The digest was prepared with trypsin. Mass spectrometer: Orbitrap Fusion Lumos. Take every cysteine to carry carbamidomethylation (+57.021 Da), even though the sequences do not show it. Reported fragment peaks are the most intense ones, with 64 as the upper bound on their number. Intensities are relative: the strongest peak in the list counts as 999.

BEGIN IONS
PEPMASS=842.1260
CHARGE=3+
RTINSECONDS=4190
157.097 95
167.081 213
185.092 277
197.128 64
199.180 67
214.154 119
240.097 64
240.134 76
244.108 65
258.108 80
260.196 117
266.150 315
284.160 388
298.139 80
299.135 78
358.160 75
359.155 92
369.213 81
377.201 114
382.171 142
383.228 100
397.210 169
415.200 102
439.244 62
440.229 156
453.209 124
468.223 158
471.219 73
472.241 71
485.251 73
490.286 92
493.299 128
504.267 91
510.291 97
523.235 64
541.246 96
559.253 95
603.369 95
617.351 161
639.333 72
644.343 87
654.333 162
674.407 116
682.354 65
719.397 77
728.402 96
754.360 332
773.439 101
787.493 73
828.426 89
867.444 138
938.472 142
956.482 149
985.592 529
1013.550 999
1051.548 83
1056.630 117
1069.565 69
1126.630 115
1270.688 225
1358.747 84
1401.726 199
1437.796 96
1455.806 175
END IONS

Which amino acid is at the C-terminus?
Residue: lysine (K).

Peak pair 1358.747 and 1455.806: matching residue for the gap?
Gap of 97.059 observed, consistent with residue mass 97.053 for proline (P).

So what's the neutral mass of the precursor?
Applying (m/z − 1.00728) × 3 yields 2523.356 Da.

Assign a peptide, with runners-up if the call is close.
#1 QIGWLTEQLPSGGTAPTLALLTEK [99%]

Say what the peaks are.
- 985.592: y9
- 1455.806: y15
- 468.223: b4-NH3
- 956.482: b8
- 938.472: b8-H2O
- 493.299: y9++
- 214.154: a2
- 1056.630: y10
- 674.407: y6
- 377.201: y3
- 383.228: internal APTL
- 1437.796: y15-H2O
- 728.402: y15++
- 603.369: y5
- 490.286: y4
- 359.155: internal TEQ
- 828.426: b7
- 1358.747: y14
- 1051.548: b9-H2O
- 299.135: internal PSGG
- 719.397: y15-H2O++
- 471.219: internal PSGGTA
- 485.251: b4
- 787.493: y7
- 472.241: internal LTEQ
- 1069.565: b9
- 682.354: b6-NH3

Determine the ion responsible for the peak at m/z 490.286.
The peak at m/z 490.286 is the ion y4, which here means the last 4 residues (LTEK), charge 1+.

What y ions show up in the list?
y3, y4, y5, y6, y7, y9, y10, y14 and y15.